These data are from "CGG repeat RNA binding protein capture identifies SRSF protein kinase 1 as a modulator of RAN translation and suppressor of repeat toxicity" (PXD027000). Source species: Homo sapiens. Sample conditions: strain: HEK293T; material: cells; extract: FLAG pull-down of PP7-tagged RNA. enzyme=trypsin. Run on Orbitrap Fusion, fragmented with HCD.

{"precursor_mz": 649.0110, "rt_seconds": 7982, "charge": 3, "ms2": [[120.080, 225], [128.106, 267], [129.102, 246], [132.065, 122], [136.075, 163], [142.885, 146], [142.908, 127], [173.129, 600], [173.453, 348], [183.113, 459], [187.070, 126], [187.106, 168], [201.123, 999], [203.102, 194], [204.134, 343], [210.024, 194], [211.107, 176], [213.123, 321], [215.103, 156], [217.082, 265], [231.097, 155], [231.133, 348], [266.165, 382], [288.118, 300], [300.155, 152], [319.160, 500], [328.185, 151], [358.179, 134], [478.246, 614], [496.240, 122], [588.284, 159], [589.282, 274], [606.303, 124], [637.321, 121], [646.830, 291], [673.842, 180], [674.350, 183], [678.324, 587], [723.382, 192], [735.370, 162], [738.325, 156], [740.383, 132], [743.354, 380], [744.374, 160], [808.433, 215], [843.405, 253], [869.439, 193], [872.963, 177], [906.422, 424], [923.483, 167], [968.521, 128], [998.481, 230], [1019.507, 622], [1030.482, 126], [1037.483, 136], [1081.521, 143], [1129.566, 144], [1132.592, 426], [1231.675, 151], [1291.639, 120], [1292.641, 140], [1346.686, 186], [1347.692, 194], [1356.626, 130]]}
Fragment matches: 266.165 -> y2 +DK(+4.03); 478.246 -> y4 +PD; 606.303 -> y5 +Q; 743.354 -> y6 +H; 906.422 -> y7 +Y; 1019.507 -> y8 +L; 1132.592 -> y9 +I; 1231.675 -> y10 +V; 1346.686 -> y11 +D; 673.842 -> y11^2+; 723.382 -> y12^2+ +V; 808.433 -> y14^2+ +GL; 872.963 -> y15^2+ +E; 923.483 -> y16^2+ +T; 201.123 -> b2 +VT; 588.284 -> y5-H2O; 589.282 -> y5-NH3; 183.113 -> b2-H2O; 173.129 -> a2; 187.070 -> int EG; 187.106 -> int VD-CO; 203.102 -> int TE-CO; 215.103 -> int VD; 231.097 -> int TE; 288.118 -> int TEG; 300.155 -> int EGL; 328.185 -> int LVD; 136.075 -> Imm-Y; 674.350 -> y11^2+ M+1; 1347.692 -> y11 M+1
Best candidate: VTEGLVDVILYHQPDDK(+4.03)
Confidence in the match: 99%
Modifications: a SILAC label on K17 | Chemical formula: C87H133[2H]4N21O29 | Monoisotopic mass: 1944.0142 Da | Precursor mass error: -1.6 ppm | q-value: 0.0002 | Protein match: Heterogeneous nuclear ribonucleoprotein R (HNRNPR, O43390) | Order not shown by the fragments: G4-L5, P14-D15, D16-K17